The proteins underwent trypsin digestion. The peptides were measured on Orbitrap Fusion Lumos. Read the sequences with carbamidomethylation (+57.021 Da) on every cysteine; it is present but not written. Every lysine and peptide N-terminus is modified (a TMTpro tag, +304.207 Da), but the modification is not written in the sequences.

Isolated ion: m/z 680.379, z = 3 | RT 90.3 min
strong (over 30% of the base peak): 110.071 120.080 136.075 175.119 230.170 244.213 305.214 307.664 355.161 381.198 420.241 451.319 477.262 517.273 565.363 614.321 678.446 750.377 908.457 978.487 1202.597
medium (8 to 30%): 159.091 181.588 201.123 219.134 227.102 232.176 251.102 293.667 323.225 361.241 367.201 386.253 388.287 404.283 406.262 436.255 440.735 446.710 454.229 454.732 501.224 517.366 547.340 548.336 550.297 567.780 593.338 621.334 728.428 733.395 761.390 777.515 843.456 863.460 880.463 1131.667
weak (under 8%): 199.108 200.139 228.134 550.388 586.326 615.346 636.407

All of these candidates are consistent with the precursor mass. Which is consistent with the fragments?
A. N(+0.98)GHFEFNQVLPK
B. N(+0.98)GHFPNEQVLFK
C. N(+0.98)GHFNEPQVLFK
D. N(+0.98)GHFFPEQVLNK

Answer: D

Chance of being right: 0.99
Assignments: 451.319: y1; 307.664: b3 2+; 614.321: b3; 120.080: immonium F; 305.214: whole tag; 355.161: internal PEQ; 565.363: y2; 908.457: b5; 110.071: immonium H; 477.262: b2; 420.241: b1; 381.198: b4 2+; 678.446: y3; 761.390: b4; 880.463: a5; 733.395: a4; 454.732: b5 2+; 777.515: y4; 567.780: b7 2+; 1131.667: y7; 454.229: internal PEQV; 548.336: y2-NH3; 586.326: a3